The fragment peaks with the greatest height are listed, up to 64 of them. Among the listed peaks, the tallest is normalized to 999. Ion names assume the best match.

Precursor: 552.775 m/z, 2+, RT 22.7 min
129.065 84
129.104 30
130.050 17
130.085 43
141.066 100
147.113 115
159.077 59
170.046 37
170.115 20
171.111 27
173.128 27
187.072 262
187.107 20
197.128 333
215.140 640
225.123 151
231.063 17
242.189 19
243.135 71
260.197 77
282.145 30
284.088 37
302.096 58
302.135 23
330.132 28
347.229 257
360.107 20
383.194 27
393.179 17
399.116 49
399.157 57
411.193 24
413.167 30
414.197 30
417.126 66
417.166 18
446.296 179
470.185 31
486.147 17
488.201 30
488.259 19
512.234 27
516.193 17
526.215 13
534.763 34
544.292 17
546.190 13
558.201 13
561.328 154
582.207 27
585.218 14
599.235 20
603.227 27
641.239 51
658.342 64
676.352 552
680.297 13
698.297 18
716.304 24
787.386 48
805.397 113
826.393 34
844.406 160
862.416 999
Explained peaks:
129.10: y1-H2O
130.09: y1-NH3
147.11: y1
159.08: internal GE-CO
187.07: internal GE
187.11: internal VS
215.14: a2
225.12: b2-H2O
231.06: internal DD
242.19: y2-H2O
243.14: b2
260.20: y2
282.15: b3-H2O
284.09: internal GED-H2O
302.10: internal GED
302.14: internal DVS
330.13: internal DDV
347.23: y3
360.11: internal EDD
411.19: b4-H2O
417.13: internal GEDD
446.30: y4
488.26: y9++
526.22: b5-H2O
561.33: y5
641.24: b6-H2O
658.34: y6-H2O
676.35: y6
787.39: y7-H2O
805.40: y7
844.41: y8-H2O
862.42: y8
Plausible peptides:
1. EIGEDDVSLK, firm
Mods: none | Elemental formula: C46H77N11O20 | Share of listed intensity explained: 78% | Precursor neutral mass: 1103.535 Da

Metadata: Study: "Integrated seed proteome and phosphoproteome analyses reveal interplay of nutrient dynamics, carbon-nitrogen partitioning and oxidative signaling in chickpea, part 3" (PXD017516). Sample from Cicer arietinum. Enzyme used for proteolysis: trypsin. Measurements were performed with TripleTOF 6600 as the instrument.